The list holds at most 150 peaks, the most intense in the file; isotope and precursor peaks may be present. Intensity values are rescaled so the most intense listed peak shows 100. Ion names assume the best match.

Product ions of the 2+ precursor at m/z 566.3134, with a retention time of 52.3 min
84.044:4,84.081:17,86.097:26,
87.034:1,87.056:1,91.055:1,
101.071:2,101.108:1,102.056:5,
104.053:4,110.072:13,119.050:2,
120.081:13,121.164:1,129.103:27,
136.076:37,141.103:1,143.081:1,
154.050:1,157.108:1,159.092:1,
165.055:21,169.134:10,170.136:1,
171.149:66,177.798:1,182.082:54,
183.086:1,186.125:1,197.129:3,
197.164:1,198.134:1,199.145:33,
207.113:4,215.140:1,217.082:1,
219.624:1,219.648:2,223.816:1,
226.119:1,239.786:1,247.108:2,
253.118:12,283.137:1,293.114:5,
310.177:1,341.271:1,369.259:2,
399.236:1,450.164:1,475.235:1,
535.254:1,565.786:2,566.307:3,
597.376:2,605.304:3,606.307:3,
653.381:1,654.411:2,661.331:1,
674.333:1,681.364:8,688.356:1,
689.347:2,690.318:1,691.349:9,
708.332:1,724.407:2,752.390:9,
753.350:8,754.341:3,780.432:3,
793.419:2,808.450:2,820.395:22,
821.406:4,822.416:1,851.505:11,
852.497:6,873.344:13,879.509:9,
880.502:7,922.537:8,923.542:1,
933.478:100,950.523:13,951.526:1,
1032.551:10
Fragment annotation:
- 182.082: y1 +Y
- 253.118: y2 +A
- 535.254: y6
- 691.349: y7 +R
- 820.395: y8 +E
- 933.478: y9 +L
- 1032.551: y10 +V
- 199.145: b2 +VV
- 597.376: b5 +LER
- 879.509: b9
- 674.333: y7-NH3
- 171.149: a2
- 143.081: int AA
- 226.119: int PGA
- 399.236: int LER
- 84.044: E-H2O immonium
- 86.097: L/I immonium
- 102.056: E immonium
- 136.076: Y immonium
- 183.086: y1+i
- 821.406: y8+i
- 822.416: y8+2i
Sequences that fit: {"VVLERGPGAAY": 0.99}
Modifications: none; Elemental formula: C51H82N14O15; Theoretical neutral mass: 1130.6084 Da; Error: +3.4 ppm; Intensity explained: 60%; Bonds covered: 7 of 10; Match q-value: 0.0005; Species: Homo sapiens; Stretches of unproven order: G6-A9

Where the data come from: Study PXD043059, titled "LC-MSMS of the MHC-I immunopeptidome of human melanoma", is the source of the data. The biological material was derived from Homo sapiens. Sample details: extract: MHC class I immunoprecipitated peptides. Data were acquired on peptides that had not been treated with a protease. Instrument of acquisition: orbitrap.